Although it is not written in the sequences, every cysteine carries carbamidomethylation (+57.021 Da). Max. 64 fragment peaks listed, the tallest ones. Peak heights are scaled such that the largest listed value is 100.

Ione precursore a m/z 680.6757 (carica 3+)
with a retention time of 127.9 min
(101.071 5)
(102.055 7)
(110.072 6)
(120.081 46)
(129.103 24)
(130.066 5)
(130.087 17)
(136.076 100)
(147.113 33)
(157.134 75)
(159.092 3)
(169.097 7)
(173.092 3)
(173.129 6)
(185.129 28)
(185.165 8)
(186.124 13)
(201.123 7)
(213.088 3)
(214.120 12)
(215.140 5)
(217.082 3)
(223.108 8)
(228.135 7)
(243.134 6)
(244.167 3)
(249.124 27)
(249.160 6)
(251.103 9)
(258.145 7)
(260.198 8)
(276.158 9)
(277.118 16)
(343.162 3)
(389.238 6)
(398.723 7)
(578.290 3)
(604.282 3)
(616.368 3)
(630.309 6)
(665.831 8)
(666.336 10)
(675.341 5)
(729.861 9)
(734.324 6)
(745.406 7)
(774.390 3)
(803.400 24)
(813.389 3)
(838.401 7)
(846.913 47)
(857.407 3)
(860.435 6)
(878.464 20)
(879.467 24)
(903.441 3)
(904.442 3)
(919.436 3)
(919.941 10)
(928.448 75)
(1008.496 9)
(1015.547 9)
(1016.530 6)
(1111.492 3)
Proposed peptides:
1) ALYSFQARQDDELNLEK - confident, 99%
Theoretical neutral mass: 2038.9960 Da | Matched intensity: 71% | Backbone bonds with an ion: 12 of 16 | Order taken from the database: A1-L2, R8-D10, L13-N14
Identified fragments:
(101.071 5) Imm-Q
(102.055 7) Imm-E
(110.072 6) n/a
(120.081 46) Imm-F
(129.103 24) y1-H2O
(130.066 5) y2-NH3^2
(130.087 17) y1-NH3
(136.076 100) Imm-Y
(147.113 33) y1
(157.134 75) a2
(159.092 3) n/a
(169.097 7) n/a
(173.092 3) n/a
(173.129 6) n/a
(185.129 28) b2
(185.165 8) n/a
(186.124 13) n/a
(201.123 7) n/a
(213.088 3) n/a
(214.120 12) n/a
(215.140 5) internal EL-CO
(217.082 3) n/a
(223.108 8) internal YS-CO
(228.135 7) internal LN
(243.134 6) internal EL
(244.167 3) n/a
(249.124 27) n/a
(249.160 6) n/a
(251.103 9) internal YS
(258.145 7) y2-H2O
(260.198 8) n/a
(276.158 9) y2
(277.118 16) n/a
(343.162 3) n/a
(389.238 6) y3
(398.723 7) n/a
(578.290 3) n/a
(604.282 3) n/a
(616.368 3) y5
(630.309 6) y10^2
(665.831 8) y11^2
(666.336 10) y11^2+i
(675.341 5) n/a
(729.861 9) y12^2
(734.324 6) n/a
(745.406 7) y6
(774.390 3) n/a
(803.400 24) y13^2
(813.389 3) n/a
(838.401 7) y14-NH3^2
(846.913 47) y14^2
(857.407 3) n/a
(860.435 6) y7
(878.464 20) n/a
(879.467 24) n/a
(903.441 3) n/a
(904.442 3) n/a
(919.436 3) y15-H2O^2
(919.941 10) y15-NH3^2
(928.448 75) y15^2
(1008.496 9) n/a
(1015.547 9) n/a
(1016.530 6) n/a
(1111.492 3) n/a

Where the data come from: Species sampled: Homo sapiens. Recorded for this sample: material: colorectal tissue, microdissected cells (FFPE); clinical group: normal mucosa. Proteolysis was carried out with trypsin. Fragment ions were generated by HCD.